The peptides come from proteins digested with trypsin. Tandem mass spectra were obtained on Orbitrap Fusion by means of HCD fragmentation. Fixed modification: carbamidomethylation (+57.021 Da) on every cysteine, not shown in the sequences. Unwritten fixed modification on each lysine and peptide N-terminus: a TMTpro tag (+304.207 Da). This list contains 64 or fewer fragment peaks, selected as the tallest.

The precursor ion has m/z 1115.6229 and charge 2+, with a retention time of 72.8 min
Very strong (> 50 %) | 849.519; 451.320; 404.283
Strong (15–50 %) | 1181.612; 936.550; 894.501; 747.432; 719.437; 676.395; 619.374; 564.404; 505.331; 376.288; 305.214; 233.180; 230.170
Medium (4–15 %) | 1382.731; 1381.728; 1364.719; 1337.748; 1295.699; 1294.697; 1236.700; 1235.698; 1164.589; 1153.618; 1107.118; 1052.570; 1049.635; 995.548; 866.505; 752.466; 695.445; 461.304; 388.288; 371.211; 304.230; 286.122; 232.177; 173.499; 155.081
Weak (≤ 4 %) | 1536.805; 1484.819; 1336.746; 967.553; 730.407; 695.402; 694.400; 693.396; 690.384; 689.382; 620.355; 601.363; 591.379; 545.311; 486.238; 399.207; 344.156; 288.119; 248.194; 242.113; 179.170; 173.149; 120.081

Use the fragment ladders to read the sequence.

Charge 2+ and m/z 1115.6229 put the neutral mass of the precursor at 2229.231 Da.

The y ladder begins at 19.018 (water plus a proton) and is read from the C-terminus:
y1 451.320: +432.302 = K(+304.21)
y2 564.404: +113.084 = L/I
y3 695.445: +131.041 = M
y4 752.466: +57.021 = G
y5 849.519: +97.053 = P
y6 936.550: +87.031 = S
y7 1049.635: +113.085 = L/I
y? 1235.698: +186.063 = a gap that could be W, or A + D, or E + G
y? 1336.746: +101.048 = T
Interval from the last y ion to the full peptide (MH+): 893.49 = a gap, not read here

Reading from the N-terminal end, the b series starts at a proton (1.007):
b1 404.283: +403.276 = V with the terminal +304.21
b2 505.331: +101.048 = T
b3 619.374: +114.043 = N
b4 676.395: +57.021 = G
b5 747.432: +71.037 = A
b6 894.501: +147.069 = F
b7 995.548: +101.047 = T
b8 1052.570: +57.022 = G
b9 1181.612: +129.042 = E
b10 1294.697: +113.085 = L/I
b11 1381.728: +87.031 = S

This spectrum was matched to VTNGAFTGEISPGMIK, which has a computed mass of 2229.232 Da. The mass differences alone cannot distinguish L from I.

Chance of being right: 99%
Ion assignments:
Imm-F 120.081
internal-PG 155.081
internal-SPG 242.113
internal-PGM 286.122
internal-TGE 288.119
tag ion 305.214
internal-TNGA 344.156
a1 376.288
internal-PGMI 399.207
b1 404.283
y1 451.320
b2 505.331
y2 564.404
a3 591.379
b3-H2O 601.363
b3 619.374
b4 676.395
y3 695.445
a5 719.437
b5-NH3 730.407
b5 747.432
y4 752.466
y5 849.519
a6 866.505
b6 894.501
y6 936.550
a7 967.553
b7 995.548
y7 1049.635
b8 1052.570
prec-NH3^2+ 1107.118
a9 1153.618
b9-NH3 1164.589
b9 1181.612
y9 1235.698
b10 1294.697
b10 isotope 1295.699
y10 1336.746
b11 1381.728
b11 isotope 1382.731